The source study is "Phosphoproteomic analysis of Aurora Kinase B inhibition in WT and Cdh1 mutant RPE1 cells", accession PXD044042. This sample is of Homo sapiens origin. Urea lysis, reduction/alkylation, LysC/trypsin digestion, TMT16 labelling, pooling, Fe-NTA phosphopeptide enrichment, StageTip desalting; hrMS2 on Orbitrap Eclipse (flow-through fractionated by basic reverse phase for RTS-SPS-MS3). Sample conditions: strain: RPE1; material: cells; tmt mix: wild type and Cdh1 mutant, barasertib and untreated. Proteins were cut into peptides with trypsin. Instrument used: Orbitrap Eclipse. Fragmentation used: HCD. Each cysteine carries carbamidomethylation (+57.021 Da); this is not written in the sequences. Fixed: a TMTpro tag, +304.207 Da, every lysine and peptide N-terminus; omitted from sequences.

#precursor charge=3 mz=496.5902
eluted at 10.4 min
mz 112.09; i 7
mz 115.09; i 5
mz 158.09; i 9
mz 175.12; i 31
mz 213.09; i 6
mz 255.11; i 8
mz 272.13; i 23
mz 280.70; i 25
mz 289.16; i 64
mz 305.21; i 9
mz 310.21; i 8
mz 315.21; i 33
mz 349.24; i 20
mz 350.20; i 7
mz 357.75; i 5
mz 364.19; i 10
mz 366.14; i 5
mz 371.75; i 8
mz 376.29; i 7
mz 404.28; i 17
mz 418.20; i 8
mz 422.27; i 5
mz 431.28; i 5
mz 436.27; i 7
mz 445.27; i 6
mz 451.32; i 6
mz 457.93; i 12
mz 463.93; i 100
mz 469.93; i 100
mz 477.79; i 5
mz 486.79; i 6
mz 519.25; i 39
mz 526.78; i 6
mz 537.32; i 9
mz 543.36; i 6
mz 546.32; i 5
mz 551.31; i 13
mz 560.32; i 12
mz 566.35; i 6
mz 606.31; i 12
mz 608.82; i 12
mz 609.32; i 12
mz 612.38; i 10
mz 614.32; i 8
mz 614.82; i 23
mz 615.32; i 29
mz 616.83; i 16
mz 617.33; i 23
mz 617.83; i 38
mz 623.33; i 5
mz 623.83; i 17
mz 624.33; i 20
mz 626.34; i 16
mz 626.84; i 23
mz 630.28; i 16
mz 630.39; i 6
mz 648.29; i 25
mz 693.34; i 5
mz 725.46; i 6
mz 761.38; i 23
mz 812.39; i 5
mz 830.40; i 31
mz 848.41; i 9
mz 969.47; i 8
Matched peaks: 112.09 [imm R-NH3]; 158.09 [y_1-NH3]; 175.12 [y_1]; 272.13 [y_2-NH3]; 280.70 [b_2++]; 289.16 [y_2]; 305.21 [whole tag]; 315.21 [b_3-H3PO4++]; 364.19 [b_3++]; 371.75 [b_4-H3PO4++]; 376.29 [a_1]; 404.28 [b_1]; 418.20 [y_3]; 436.27 [b_5-H3PO4++]; 463.93 [precursor-H3PO4+++]; 486.79 [b_6-H3PO4++]; 519.25 [y_4]; 526.78 [b_6-H2O++]; 543.36 [b_2-NH3]; 551.31 [b_7-H3PO4++]; 630.28 [y_5-H2O]; 648.29 [y_5]; 761.38 [y_6]; 830.40 [y_7-H3PO4]
Candidate peptides:
1. VRS(ph)LETENR (99%)
Modified residues: phosphorylation on S3 | Molecular formula: C52[13C]7H104N17[15N]2O23P | Bond coverage: 8 of 8 | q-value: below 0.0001 | Neutral mass: 1486.749 Da